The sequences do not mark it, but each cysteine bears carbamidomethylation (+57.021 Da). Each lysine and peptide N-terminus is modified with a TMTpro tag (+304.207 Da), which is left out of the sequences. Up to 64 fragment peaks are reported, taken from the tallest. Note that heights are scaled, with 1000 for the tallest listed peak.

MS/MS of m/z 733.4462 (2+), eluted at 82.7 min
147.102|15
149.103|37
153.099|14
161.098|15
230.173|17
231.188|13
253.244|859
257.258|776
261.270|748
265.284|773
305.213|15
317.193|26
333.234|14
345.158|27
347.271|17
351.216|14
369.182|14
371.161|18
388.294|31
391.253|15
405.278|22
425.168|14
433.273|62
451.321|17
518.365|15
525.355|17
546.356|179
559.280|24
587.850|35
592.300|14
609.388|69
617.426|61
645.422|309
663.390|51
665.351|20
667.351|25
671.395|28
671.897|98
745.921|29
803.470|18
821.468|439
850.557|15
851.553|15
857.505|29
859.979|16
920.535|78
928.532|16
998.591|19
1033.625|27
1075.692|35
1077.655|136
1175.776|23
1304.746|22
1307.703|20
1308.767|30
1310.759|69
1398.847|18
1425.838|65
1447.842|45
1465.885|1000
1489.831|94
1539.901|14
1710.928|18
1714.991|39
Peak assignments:
  451.321 y1 +K
  609.388 y3 +AS
  821.468 y5 +PD
  920.535 y6 +V
  1033.625 y7 +L
  433.273 b1 +Q
  546.356 b2 +L
  645.422 b3 +V
  857.505 b5 +PD
  405.278 a1
  518.365 a2
  617.426 a3
  1465.885 precursor
  305.213 intact tag
Interpretation: QLVPDASK
Confidence: near certain
Chemical formula: C53[13C]14H114N12[15N]4O19; Mass error: -1.3 ppm; Intensity explained: 34%; Bond coverage: 5 of 7; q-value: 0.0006; Measured neutral mass: 1464.878 Da

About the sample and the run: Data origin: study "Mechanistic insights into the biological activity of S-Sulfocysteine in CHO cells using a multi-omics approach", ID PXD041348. Organism(s): Cricetulus griseus. Sample details: run type: fraction series; strain: CHO-K1 GS; material: cells; extract: tryptic peptides, high pH reversed-phase fraction; fraction: fraction 3. Protease for the digest: trypsin. Instrument | timsTOF Pro.